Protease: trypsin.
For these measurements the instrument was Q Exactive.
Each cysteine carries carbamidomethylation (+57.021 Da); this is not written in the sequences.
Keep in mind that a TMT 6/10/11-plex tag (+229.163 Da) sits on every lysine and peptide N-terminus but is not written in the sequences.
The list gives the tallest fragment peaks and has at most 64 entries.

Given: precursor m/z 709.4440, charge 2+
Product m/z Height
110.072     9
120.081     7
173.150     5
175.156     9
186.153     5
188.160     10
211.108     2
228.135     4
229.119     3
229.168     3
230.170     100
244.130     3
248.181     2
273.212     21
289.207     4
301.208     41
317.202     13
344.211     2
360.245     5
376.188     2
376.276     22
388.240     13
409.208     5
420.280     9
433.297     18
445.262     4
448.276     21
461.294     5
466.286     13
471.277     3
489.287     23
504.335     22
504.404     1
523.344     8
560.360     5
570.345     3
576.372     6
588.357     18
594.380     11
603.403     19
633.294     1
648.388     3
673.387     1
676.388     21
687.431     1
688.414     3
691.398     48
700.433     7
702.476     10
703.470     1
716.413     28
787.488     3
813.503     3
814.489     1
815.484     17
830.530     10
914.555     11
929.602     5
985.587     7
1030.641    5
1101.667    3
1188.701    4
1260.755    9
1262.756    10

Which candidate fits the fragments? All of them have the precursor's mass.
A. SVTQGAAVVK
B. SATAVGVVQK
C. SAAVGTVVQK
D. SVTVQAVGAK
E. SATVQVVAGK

Option E: SATVQVVAGK.

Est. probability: 0.99
Marked peaks: {"tag ion": 230.17, "b5": 716.41, "b3": 489.29, "y1": 376.28, "y3": 504.34, "y4": 603.40, "y2": 433.30, "b4": 588.36, "b6": 815.48, "b1": 317.20, "b2": 388.24, "b7": 914.56, "y6": 830.53, "y5": 702.48, "prec-H2O++": 700.43, "b8": 985.59, "a4": 560.36, "a2": 360.25, "a3": 461.29, "y8": 1030.64, "y7": 929.60, "a1": 289.21, "int(VAG)": 228.14, "b4-H2O": 570.35, "b3-H2O": 471.28, "a6": 787.49, "y6-NH3": 813.50}